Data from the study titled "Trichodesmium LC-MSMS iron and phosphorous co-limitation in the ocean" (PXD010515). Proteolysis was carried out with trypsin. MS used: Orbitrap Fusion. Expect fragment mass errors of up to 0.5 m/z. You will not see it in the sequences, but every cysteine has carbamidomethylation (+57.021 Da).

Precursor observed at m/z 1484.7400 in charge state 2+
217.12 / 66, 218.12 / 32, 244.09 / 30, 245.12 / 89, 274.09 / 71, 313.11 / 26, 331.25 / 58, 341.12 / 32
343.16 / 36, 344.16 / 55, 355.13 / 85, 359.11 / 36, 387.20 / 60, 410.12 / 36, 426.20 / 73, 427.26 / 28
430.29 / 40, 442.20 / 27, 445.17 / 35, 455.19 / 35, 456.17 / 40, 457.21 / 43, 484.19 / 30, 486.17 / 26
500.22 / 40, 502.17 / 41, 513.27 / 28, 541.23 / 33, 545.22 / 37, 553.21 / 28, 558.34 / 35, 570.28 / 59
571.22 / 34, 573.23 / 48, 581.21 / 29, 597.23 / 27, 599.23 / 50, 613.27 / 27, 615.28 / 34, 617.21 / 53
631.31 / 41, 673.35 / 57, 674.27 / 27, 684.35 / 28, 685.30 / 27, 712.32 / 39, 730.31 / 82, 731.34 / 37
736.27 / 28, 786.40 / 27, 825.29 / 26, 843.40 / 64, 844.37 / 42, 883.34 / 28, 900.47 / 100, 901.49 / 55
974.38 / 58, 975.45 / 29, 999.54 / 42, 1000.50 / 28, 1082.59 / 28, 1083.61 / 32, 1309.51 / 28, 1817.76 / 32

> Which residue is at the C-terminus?
Lysine, K.

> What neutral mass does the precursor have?
2967.465 Da. Working: subtract the proton mass 1.00728 from the m/z, then multiply by 2.

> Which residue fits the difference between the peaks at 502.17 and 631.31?
Between the peaks lies a gap of 129.14, matching glutamate (E), for which the residue mass is 129.04.

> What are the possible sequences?
MILSGELDDLPEQAFYM[+15.9949]VGGIDQVIAK
Est. probability: 0.99

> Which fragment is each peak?
* 218.12 = y2 +AK
* 331.25 = y3 +I
* 430.29 = y4 +V
* 558.34 = y5 +Q
* 673.35 = y6 +D
* 786.40 = y7 +I
* 843.40 = y8 +G
* 900.47 = y9 +G
* 999.54 = y10 +V
* 1309.51 = y12 +YM[+15.9949]
* 245.12 = b2 +MI
* 445.17 = b4 +LS
* 502.17 = b5 +G
* 631.31 = b6 +E
* 974.38 = b9 +LDD
* 313.11 = y3-18
* 484.19 = b5-18
* 613.27 = b6-18
* 217.12 = a2
* 674.27 = y6+i
* 844.37 = y8+i
* 901.49 = y9+i
* 975.45 = b9+i
* 1000.50 = y10+i

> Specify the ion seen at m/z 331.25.
m/z 331.25 represents y3, namely the last 3 residues (IAK), charge 1+.